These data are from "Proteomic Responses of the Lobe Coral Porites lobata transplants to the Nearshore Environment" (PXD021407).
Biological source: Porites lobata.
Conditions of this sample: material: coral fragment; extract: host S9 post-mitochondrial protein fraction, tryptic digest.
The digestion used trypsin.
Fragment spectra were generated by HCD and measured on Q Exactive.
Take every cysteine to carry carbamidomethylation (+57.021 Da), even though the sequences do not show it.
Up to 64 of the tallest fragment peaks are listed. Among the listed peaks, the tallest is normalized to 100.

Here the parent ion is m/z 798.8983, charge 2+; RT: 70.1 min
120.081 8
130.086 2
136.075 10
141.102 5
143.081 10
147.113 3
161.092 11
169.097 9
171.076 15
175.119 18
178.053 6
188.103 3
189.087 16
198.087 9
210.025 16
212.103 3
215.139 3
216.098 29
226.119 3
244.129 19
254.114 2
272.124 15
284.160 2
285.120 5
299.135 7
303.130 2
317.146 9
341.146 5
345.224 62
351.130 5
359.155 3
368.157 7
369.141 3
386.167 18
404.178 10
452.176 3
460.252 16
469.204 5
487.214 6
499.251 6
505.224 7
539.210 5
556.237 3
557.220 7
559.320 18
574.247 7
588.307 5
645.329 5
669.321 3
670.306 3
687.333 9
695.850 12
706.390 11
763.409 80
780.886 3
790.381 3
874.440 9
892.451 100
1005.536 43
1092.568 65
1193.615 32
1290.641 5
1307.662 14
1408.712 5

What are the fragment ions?
y8+ 892.451; y7+ 763.409; y10+ 1092.568; y3+ 345.224; y9+ 1005.536; y11+ 1193.615; internal TN 216.098; y5+ 559.320; y1+ 175.119; b4-H2O+ 386.167; y4+ 460.252; b2+ 189.087; b2-H2O+ 171.076; b3-H2O+ 272.124; y12+ 1307.662; y13-H2O++ 695.850; y6+ 706.390; a2+ 161.092; b4+ 404.178; y8-H2O+ 874.440; internal TN-H2O 198.087; b7-H2O+ 687.333; internal TNT 317.146; immonium F 120.081; internal TNT-H2O 299.135; b6-H2O+ 574.247; b5+ 505.224; b5-H2O+ 487.214; internal STN-H2O 285.120; y13+ 1408.712; y12-NH3+ 1290.641; y11-H2O++ 588.307; y12-H2O++ 645.329; p-NH3++ 790.381; internal TN-CO 188.103; internal STN 303.130

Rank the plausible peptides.
TSTNTSIEGFVDGLR - 99%

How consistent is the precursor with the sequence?
Against the calculated m/z of 798.8968, the error is +1.8 ppm.

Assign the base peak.
The m/z 892.451 peak is y8+, meaning the last 8 residues (EGFVDGLR), charge 1+.

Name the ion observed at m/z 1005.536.
The annotation at m/z 1005.536 is y9+, which stands for the last 9 residues (IEGFVDGLR), charge 1+.

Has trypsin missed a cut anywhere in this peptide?
There are none.